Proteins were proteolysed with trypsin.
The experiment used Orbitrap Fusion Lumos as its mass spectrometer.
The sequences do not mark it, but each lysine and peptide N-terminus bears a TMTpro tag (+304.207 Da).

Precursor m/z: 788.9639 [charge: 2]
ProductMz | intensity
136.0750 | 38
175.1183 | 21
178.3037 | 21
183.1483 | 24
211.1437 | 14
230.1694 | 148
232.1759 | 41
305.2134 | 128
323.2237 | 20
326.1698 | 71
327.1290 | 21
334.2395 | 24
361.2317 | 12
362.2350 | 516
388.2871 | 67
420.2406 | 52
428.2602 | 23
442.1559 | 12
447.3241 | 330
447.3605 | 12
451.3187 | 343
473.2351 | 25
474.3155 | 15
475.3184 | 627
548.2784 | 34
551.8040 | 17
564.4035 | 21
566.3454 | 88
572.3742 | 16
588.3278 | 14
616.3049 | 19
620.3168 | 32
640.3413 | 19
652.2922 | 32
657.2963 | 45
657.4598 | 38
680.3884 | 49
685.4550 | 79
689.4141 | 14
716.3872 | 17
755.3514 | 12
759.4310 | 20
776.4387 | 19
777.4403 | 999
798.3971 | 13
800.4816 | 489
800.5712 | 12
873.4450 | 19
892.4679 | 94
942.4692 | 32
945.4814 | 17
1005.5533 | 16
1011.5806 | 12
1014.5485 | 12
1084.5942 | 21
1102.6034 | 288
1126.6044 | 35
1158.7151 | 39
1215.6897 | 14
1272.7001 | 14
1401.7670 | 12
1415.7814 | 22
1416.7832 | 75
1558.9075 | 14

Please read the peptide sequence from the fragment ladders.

The precursor ion at m/z 788.9639 carries charge 2+, so its neutral mass is 1575.913 Da.

y ladder, read from the C-terminal end, beginning with water plus a proton (19.018):
y1 451.3187: +432.3009 = K(+304.21)
y2 566.3454: +115.0267 = D
y3 680.3884: +114.0430 = N
y4 777.4403: +97.0519 = P
y5 892.4679: +115.0276 = D
y6 1005.5533: +113.0854 = L/I
y7 1102.6034: +97.0501 = P
y8 1215.6897: +113.0863 = L/I
Intact peptide (MH+) less the final y ion: 361.23 = G with the terminal +304.21

For the b series, read from the N-terminus and start from a proton (1.007):
b1 362.2350: +361.2277 = G with the terminal +304.21
b2 475.3184: +113.0834 = L/I
b3 572.3742: +97.0558 = P
b4 685.4550: +113.0808 = L/I
b5 800.4816: +115.0266 = D
b7 1011.5806: +211.0990 = a mass that would fit N + P
b8 1126.6044: +115.0238 = D
Going from the last b ion to the whole peptide (MH+ minus water): 432.31 = K(+304.21)

Assigned peptide GIPLDPNDK, theoretical mass 1575.912 Da. Note that the steps do not separate L from I.

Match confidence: firm, 99%
Peaks accounted for:
183.1483: internal IP-CO
211.1437: internal IP
305.2134: cleaved tag
326.1698: internal PLD
327.1290: internal DPN
334.2395: a1
362.2350: b1
442.1559: internal DPND
447.3241: a2
451.3187: y1
475.3184: b2
551.8040: y7++
566.3454: y2
572.3742: b3
652.2922: internal PLDPND
657.4598: a4
680.3884: y3
685.4550: b4
759.4310: y4-H2O
777.4403: y4
800.4816: b5
892.4679: y5
1005.5533: y6
1011.5806: b7
1084.5942: y7-H2O
1102.6034: y7
1126.6044: b8
1215.6897: y8